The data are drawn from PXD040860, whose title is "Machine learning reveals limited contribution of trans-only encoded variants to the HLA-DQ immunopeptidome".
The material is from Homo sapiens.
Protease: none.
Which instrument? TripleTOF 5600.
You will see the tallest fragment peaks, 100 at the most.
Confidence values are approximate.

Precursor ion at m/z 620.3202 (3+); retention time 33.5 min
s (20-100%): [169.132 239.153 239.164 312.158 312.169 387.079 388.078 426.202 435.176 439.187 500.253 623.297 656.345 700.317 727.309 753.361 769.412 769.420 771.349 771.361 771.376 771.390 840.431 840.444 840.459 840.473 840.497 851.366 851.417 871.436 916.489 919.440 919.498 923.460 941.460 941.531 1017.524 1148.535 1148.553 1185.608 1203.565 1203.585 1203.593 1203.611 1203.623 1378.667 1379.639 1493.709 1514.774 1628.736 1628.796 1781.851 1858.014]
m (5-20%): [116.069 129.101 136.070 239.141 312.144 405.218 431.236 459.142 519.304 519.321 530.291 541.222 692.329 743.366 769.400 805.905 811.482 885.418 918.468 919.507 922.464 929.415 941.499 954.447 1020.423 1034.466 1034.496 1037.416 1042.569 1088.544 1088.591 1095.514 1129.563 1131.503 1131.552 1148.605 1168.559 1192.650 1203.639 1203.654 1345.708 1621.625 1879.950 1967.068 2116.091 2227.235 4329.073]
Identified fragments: 312.158 = internal-DPV; 426.202 = internal-PVDN; 656.345 = b6; 753.361 = y7-18; 769.412 = b7; 771.390 = y7; 805.905 = b15-18^2; 840.444 = b8; 871.436 = b16^2; 918.468 = y8; 923.460 = b9-18; 941.499 = b9; 1088.544 = b10; 1185.608 = b11-18; 1203.593 = b11; 1203.623 = y11; 1514.774 = b14; 1628.796 = b15
Candidate sequences:
  APTKEELATFDPVDNIV: almost certain, 99%
Mods: none | Monoisotopic mass: 1857.9360 Da | Precursor mass error: +1.5 ppm | Cleavages seen: 9 of 16 | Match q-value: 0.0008 | Taxon: Homo sapiens | Neutral mass: 1857.939 Da | Residues whose order the peaks leave open: A1-E6, P12-D14